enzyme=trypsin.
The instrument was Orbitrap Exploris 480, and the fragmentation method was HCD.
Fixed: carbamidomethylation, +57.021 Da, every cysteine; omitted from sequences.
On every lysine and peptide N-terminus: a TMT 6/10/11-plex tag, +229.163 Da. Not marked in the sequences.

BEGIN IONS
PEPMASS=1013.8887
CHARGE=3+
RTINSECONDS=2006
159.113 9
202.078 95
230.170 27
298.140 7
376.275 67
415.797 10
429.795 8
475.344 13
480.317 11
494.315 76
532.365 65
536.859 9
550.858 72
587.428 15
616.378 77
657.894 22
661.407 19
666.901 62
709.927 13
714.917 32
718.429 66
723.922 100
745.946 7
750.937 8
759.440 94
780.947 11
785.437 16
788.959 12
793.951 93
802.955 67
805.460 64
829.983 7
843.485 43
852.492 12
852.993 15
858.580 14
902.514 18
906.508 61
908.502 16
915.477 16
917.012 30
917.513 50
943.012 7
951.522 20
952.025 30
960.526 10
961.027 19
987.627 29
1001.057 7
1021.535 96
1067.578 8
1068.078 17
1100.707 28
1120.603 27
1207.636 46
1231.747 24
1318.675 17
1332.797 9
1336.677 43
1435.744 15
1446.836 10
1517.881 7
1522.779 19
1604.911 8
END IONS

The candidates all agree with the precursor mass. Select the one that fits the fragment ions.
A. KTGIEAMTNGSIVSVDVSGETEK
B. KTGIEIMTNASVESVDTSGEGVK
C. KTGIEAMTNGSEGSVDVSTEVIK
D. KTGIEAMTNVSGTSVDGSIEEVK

B - KTGIEIMTNASVESVDTSGEGVK.

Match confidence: confident
Fragment assignments:
723.92,b9++
1021.54,y8
759.44,b10++
793.95,b11-H2O++
616.38,b7++
494.32,b5++
550.86,b6++
376.28,y1
802.96,b11++
718.43,y5
532.37,y3
805.46,y6
666.90,b8++
906.51,y7
917.51,b13++ 13C
1207.64,y10
843.49,b12-H2O++
1336.68,y11
714.92,b9-H2O++
917.01,b13++
952.03,b14-H2O++ 13C
987.63,b5
1100.71,b6
230.17,intact tag
1120.60,y9
1231.75,b7
657.89,b8-H2O++
951.52,b14-H2O++
961.03,b14++ 13C
661.41,y4
1522.78,y13
1068.08,b16++ 13C
1318.68,y11-H2O
908.50,b13-NH3++
852.99,b12++ 13C
1435.74,y12
587.43,b1
858.58,b4
475.34,y2
852.49,b12++
960.53,b14++
1446.84,b9
1332.80,b8
1067.58,b16++
429.80,b4++
1604.91,b11
1001.06,b15-H2O++
1517.88,b10